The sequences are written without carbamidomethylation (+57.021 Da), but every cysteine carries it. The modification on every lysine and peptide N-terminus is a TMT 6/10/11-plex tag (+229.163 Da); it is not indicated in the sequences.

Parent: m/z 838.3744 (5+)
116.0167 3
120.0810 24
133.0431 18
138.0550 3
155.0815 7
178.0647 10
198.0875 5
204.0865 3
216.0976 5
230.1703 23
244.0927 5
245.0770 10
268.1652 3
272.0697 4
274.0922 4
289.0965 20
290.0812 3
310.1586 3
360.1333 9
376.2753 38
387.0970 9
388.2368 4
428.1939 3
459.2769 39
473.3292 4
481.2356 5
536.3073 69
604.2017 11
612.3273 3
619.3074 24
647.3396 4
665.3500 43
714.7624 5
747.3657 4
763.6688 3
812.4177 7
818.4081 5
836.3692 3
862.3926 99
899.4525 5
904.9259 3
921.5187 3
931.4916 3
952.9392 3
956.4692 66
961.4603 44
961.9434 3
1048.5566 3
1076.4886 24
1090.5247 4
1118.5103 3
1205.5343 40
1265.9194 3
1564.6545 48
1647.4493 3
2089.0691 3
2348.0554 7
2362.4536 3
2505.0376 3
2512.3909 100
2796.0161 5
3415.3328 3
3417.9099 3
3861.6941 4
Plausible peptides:
* TGACQDVDECQAIPGICQGGNCINTVGSFECRCPAG: probable, 90%
Modified residues: only the fixed ones
Elemental formula: C164[13C]4H268N51[15N]O61S6
Matched intensity: 46%
Organism: Homo sapiens
Cleavage: one end was not made by the enzyme
Fragment ions: immonium F 120.0810; immonium C(cam) 133.0431; intact tag 230.1703; IPG internal 268.1652; GAC internal 289.0965; ACQ internal 360.1333; b2 388.2368; PGIC internal 428.1939; b3 459.2769; b4 619.3074; b5 747.3657; b6 862.3926; b7 961.4603; b8 1076.4886; b9 1205.5343; b12 1564.6545

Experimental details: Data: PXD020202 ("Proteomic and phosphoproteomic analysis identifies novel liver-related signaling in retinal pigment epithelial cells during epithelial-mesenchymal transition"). Sample: Homo sapiens. Sample conditions: strain: hiPSC-derived retinal pigment epithelium (from IMR-90 fibroblast iPSCs); material: cells. Digest: trypsin. The spectra were recorded on Q Exactive. Charge deconvolution was applied to those fragments whose charge was readable.